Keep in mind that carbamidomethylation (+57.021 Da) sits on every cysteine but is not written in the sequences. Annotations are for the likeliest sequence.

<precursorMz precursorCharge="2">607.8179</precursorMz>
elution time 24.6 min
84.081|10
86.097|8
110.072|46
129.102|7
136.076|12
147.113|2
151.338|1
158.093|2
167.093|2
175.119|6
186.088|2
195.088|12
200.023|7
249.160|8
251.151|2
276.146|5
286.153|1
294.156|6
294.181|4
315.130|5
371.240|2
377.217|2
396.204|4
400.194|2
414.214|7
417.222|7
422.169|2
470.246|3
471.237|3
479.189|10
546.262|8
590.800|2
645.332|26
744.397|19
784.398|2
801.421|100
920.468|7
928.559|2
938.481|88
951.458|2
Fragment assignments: imm L/I at 86.097, imm H at 110.072, imm Y at 136.076, y1-NH3 at 158.093, HG-CO internal at 167.093, y1 at 175.119, NA internal at 186.088, HG internal at 195.088, a2 at 249.160, IH internal at 251.151, y3-NH3 at 286.153, HGV internal at 294.156, ENA internal at 315.130, b3-H2O at 396.204, y4-NH3 at 400.194, b3 at 414.214, y4 at 417.222, b4 at 471.237, y5 at 546.262, y6 at 645.332, y7 at 744.397, y8-NH3 at 784.398, y8 at 801.421, y9-H2O at 920.468, y9 at 938.481
Suggested sequence: YIHGVVENAGR
P(correct): 99%
PTMs: none; Monoisotopic mass: 1213.6204 Da; Precursor error: +0.7 ppm; Bond coverage: 7 of 10; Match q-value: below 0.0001; Neutral mass: 1213.621 Da

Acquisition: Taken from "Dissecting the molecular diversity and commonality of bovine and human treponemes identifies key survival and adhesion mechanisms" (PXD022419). Experimental condition: organism: Treponema phagedenis; material: cell pellet. Digestion was done with trypsin. The experiment used Q Exactive as its mass spectrometer.